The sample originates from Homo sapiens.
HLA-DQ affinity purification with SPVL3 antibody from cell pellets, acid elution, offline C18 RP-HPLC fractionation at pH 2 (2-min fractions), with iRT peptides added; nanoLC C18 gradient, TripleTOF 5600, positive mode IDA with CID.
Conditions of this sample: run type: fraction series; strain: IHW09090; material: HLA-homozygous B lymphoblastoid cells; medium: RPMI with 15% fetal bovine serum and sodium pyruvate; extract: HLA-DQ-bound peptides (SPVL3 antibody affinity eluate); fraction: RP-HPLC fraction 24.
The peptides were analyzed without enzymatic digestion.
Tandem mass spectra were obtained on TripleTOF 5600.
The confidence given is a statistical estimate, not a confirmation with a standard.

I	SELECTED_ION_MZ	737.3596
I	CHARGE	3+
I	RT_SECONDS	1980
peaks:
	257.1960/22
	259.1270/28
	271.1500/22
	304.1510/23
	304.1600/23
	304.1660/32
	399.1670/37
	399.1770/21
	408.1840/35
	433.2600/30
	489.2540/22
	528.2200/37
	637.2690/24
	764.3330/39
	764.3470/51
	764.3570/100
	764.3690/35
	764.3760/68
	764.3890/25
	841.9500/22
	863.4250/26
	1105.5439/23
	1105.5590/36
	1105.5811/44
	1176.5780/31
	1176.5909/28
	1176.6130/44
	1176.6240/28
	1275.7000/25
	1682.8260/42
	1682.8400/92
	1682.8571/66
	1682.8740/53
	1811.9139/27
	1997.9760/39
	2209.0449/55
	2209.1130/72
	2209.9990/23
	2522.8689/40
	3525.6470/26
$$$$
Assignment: DPWEPFYVAGGKVPTFDER
Probability correct: 0.90
Formula: C104H144N24O30 | Calculated monoisotopic mass: 2209.0480 Da | Error: +4.0 ppm | Protein match: Beta-1,4-glucuronyltransferase 1 (B4GAT1, O43505) | Location: 323-341 | Organism: Homo sapiens | Measured neutral mass: 2209.057 Da | Order not shown by the fragments: D1-P2, P5-V8, G10-K12, P14-D17, E18-R19
Fragment ions:
| m/z | ion |
|---|---|
| 304.1600 | y2 |
| 399.1670 | b3 |
| 764.3570 | y6 |
| 863.4250 | y7 |
| 1105.5590 | y10 |
| 1176.5909 | y11 |
| 1682.8571 | y15 |
| 1811.9139 | y16 |
| 1997.9760 | y17 |